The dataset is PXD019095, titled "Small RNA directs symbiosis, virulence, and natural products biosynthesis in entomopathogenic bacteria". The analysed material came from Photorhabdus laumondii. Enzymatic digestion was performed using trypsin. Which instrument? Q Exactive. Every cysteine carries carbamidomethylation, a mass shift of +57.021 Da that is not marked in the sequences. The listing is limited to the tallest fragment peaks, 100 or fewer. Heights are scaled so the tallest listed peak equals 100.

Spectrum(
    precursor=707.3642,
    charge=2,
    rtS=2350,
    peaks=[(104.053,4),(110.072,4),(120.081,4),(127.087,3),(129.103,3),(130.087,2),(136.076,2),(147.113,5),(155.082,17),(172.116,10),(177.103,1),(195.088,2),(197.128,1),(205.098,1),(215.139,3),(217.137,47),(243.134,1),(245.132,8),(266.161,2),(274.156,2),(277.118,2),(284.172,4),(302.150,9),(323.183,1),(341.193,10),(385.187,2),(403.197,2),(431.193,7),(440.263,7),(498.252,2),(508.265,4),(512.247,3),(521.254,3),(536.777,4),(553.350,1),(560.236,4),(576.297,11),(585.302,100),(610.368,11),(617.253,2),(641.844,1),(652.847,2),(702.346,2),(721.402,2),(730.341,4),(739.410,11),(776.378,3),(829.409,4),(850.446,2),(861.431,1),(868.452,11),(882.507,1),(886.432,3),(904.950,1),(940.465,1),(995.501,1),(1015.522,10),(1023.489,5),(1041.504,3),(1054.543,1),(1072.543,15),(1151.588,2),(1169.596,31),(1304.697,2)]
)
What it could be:
1. MIPGFEEGIVGHK (0.99)
Chemical formula: C64H100N16O18S
Monoisotopic mass: 1412.7122 Da
Precursor error: +1.1 ppm
Protein: Trigger factor (tig, Q7N0L2)
What each peak is: 104.05 [imm M], 110.07 [imm H], 120.08 [imm F], 127.09 [internal-PG-CO], 129.10 [y1-H2O+], 130.09 [y1-NH3+], 147.11 [y1+], 155.08 [internal-PG], 177.10 [internal-GF-CO], 195.09 [internal-GH], 205.10 [internal-GF], 217.14 [a2+], 245.13 [b2+], 266.16 [y2-H2O+], 277.12 [internal-FE], 284.17 [y2+], 302.15 [internal-PGF], 323.18 [y3-H2O+], 341.19 [y3+], 431.19 [internal-PGFE], 440.26 [y4+], 508.27 [y9++], 536.78 [y10++], 553.35 [y5+], 560.24 [internal-PGFEE], 576.30 [y11-H2O++], 585.30 [y11++], 610.37 [y6+], 617.25 [internal-PGFEEG], 641.84 [y12++], 721.40 [y7-H2O+], 739.41 [y7+], 850.45 [y8-H2O+], 868.45 [y8+], 1015.52 [y9+], 1072.54 [y10+], 1151.59 [y11-H2O+], 1169.60 [y11+]